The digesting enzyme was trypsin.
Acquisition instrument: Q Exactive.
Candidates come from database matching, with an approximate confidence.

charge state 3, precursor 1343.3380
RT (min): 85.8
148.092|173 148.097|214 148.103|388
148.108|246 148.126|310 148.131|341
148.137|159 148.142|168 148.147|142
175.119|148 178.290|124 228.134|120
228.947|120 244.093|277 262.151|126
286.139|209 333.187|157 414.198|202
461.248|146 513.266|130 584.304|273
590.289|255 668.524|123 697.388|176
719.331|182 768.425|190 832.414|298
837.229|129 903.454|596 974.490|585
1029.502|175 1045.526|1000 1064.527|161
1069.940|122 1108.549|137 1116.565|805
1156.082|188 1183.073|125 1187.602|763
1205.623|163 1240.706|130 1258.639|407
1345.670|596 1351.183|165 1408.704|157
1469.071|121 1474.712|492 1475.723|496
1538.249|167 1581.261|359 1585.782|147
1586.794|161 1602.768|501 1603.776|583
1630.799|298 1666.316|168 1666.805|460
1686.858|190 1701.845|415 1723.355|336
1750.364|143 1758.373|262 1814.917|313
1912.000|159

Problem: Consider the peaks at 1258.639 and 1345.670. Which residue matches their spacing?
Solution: The step is 87.031; serine (S) has residue mass 87.032 and matches it.

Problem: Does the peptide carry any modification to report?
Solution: No reportable modification.

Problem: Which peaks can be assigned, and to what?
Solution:
- y1, 175.119
- y2, 262.151
- y3, 333.187
- y4, 461.248
- y5, 590.289
- y6, 719.331
- y7, 832.414
- y8, 903.454
- y9, 974.490
- y10, 1045.526
- y11, 1116.565
- y12, 1187.602
- y13, 1258.639
- y14, 1345.670
- y15, 1474.712
- y16, 1602.768
- y17, 1701.845
- y18, 1814.917
- y30++, 1581.261
- y31++, 1630.799
- y32++, 1666.316
- y34++, 1758.373
- b3, 286.139
- b4, 414.198
- b5, 513.266
- b6, 584.304
- b7, 697.388
- b8, 768.425
- internal-QV, 228.134
- internal-DQ, 244.093
- y15 isotope, 1475.723
- y16 isotope, 1603.776
- y32++ isotope, 1666.805

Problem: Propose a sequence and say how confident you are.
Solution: GIDQVALAVSEMDRVTQQNASLVQESAAAAAALEEQASR - 99%

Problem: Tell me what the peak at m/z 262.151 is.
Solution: That's y2 at m/z 262.151, in other words the last 2 residues (SR), charge 1+.